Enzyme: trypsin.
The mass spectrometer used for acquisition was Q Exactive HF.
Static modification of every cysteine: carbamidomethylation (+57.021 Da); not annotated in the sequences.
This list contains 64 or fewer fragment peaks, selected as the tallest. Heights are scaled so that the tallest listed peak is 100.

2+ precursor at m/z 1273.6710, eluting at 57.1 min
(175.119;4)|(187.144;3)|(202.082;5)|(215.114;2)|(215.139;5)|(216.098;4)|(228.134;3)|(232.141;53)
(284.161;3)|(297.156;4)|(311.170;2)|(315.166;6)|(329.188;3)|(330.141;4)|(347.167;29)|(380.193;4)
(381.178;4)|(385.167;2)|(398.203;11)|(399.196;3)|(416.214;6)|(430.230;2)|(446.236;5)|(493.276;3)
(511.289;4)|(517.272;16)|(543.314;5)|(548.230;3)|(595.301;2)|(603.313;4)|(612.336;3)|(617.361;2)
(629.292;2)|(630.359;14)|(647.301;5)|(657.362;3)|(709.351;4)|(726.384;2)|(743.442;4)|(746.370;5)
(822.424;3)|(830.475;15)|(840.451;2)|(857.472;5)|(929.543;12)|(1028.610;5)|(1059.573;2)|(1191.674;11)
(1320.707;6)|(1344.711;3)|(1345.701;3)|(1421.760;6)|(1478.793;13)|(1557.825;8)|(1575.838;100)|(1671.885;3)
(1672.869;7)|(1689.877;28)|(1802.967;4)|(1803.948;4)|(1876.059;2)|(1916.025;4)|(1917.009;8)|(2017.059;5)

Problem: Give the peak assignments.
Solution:
  1575.838 y_15
  232.141 y_2
  347.167 y_3
  1689.877 y_16
  517.272 y_5
  830.475 y_8
  630.359 y_6
  1478.793 y_14
  929.543 y_9
  1191.674 y_11
  398.203 b_4-H2O
  1557.825 y_15-H2O
  1917.009 b_18
  1672.869 y_16-NH3
  315.166 b_3
  416.214 b_4
  1320.707 y_12
  1421.760 y_13
  647.301 internal PGTEYV
  857.472 b_8
  446.236 y_4
  215.139 internal IT
  202.082 b_2
  1028.610 y_10
  297.156 b_3-H2O
  330.141 y_3-NH3
  1802.967 y_17
  743.442 y_7
  511.289 b_5-H2O
  175.119 y_1
  216.098 internal TN
  612.336 b_6-H2O
  1671.885 y_16-H2O
  228.134 internal NL
  187.144 internal IT-CO
  840.451 b_8-NH3
  215.114 y_2-NH3
  430.230 internal TLTN
  726.384 b_7-H2O

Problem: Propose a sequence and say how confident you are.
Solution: NSITLTNLNPGTEYVVSIIAVN(deam)GR
Match probability: 99%

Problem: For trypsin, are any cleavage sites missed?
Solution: It has none.

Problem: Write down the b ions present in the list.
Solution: b2, b3, b4, b8 and b18.

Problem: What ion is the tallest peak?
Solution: The peak at m/z 1575.838 is y_15: the last 15 residues (PGTEYVVSIIAVNGR), charge 1+.

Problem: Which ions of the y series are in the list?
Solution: y1, y2, y3, y4, y5, y6, y7, y8, y9, y10, y11, y12, y13, y14, y15, y16 and y17.